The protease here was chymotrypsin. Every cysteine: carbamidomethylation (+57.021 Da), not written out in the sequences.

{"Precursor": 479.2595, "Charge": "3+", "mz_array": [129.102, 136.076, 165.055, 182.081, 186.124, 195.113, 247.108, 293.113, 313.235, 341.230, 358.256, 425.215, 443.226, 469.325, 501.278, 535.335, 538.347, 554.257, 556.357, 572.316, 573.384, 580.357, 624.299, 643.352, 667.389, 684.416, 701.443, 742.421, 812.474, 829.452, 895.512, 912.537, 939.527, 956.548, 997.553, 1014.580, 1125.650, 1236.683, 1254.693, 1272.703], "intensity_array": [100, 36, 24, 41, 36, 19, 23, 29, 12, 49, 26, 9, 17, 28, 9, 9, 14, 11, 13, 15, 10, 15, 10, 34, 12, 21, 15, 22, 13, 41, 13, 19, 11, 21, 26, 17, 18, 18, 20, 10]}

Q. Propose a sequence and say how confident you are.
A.
* RLAKSQQGAGKEY (prob. 99%)

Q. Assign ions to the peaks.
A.
m/z 136.076: immonium Y
m/z 182.081: y(1)+
m/z 186.124: internal-GK
m/z 293.113: y(2)-H2O+
m/z 313.235: a(3)+
m/z 341.230: b(3)+
m/z 469.325: b(4)+
m/z 538.347: b(5)-H2O+
m/z 556.357: b(5)+
m/z 624.299: y(6)+
m/z 667.389: b(6)-NH3+
m/z 684.416: b(6)+
m/z 812.474: b(7)+
m/z 997.553: b(10)+
m/z 1125.650: b(11)+
m/z 1236.683: b(12)-H2O+
m/z 1254.693: b(12)+

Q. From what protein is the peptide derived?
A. Putative H/ACA ribonucleoprotein complex subunit 4 (dkc-1, O17919), residues 129 to 141.

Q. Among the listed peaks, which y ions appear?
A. y1 and y6.

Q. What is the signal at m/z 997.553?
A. The peak at m/z 997.553 belongs to b(10)+, i.e. the first 10 residues (RLAKSQQGAG), charge 1+.